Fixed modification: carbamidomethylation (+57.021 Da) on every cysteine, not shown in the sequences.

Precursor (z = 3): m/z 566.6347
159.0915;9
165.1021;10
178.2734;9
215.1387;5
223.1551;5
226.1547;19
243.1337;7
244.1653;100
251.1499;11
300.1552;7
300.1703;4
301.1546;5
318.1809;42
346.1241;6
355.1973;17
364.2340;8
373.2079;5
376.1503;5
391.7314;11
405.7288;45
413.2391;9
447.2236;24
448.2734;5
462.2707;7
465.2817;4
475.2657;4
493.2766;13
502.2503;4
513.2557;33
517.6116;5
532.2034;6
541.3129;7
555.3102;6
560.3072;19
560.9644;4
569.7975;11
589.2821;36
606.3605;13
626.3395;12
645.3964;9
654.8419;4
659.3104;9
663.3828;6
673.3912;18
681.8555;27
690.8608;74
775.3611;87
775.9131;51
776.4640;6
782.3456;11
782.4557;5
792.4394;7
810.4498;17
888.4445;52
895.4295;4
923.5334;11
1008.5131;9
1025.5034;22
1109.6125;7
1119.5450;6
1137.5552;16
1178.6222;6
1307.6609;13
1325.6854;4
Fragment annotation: 244.17 (y2); 775.36 (y6); 690.86 (y11++); 888.44 (y7); 775.91 (y12++); 405.73 (b6++); 318.18 (b2); 589.28 (y5); 513.26 (y8++); 681.86 (y11-H2O++); 447.22 (b3); 1025.50 (y8); 226.15 (y2-H2O); 560.31 (b4); 673.39 (b5); 355.20 (y3-H2O); 810.45 (b6); 493.28 (int ELLH); 626.34 (y10++); 251.15 (int LH); 569.80 (y9++); 923.53 (b7); 159.09 (imm W); 413.24 (int K(ac)EL); 645.40 (a5); 364.23 (int LLH); 1109.61 (b8); 300.16 (int K(ac)E); 243.13 (int EL); 462.27 (b7++); 792.44 (b6-H2O); 532.20 (int WSEE); 555.31 (b8++); 346.12 (int SEE); 373.21 (y3); 301.15 (b2-NH3); 517.61 (y12+++); 782.46 (a6); 215.14 (int EL-CO); 223.16 (int LH-CO); 502.25 (y4); 300.17 (b2-H2O); 560.96 (prec-NH3+++); 1325.69 (b10)
Match: FK(ac)ELLHLWSEEPK
Conf.: 65%
Other candidates: (ac)-FKELLHLWSEEPK (20%)
Protein match: DNA replication regulator SLD3 (SLD3, P53135)
Residues: 112-124
Observed mass: 1696.882 Da

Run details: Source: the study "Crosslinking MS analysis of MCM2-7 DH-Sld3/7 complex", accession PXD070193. organism=Saccharomyces cerevisiae. Cleavage enzyme: trypsin. The instrument in this experiment was Orbitrap Fusion Lumos.